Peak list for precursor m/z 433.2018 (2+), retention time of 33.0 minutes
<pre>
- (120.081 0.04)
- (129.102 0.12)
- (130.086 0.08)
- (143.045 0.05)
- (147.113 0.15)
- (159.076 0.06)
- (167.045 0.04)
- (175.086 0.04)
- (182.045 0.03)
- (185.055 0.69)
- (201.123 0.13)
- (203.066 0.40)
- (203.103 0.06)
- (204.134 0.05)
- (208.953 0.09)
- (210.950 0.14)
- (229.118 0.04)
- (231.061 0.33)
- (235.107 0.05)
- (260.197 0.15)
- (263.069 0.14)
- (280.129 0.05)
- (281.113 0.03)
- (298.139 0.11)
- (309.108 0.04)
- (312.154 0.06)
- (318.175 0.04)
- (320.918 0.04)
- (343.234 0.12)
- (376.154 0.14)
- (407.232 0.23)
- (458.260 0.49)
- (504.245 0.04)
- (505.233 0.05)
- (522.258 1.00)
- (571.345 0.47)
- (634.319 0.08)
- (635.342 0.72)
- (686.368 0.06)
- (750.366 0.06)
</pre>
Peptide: DDIDM[Oxidation]LK, probability 0.99
Precursor mass error: -1.0 ppm | Explained intensity: 74% | Organism: Homo sapiens | Precursor neutral mass: 864.389 Da | Order not fixed by the main ion series: none
Fragment annotation: 147.113: y1, 260.197: y2, 407.232: y3, 522.258: y4, 635.342: y5, 318.175: y5^2, 750.366: y6, 231.061: b2, 129.102: y1-18, 130.086: y1-17, 343.234: y3-64, 458.260: y4-64, 504.245: y4-18, 505.233: y4-17, 571.345: y5-64, 686.368: y6-64, 203.066: a2, 201.123: internal DI-28, 229.118: internal DI, 263.069: internal DM[Oxidation], 376.154: internal IDM[Oxidation]

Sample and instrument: Organism(s): Homo sapiens. The enzyme used for digestion was trypsin. MS/MS fragmentation: HCD.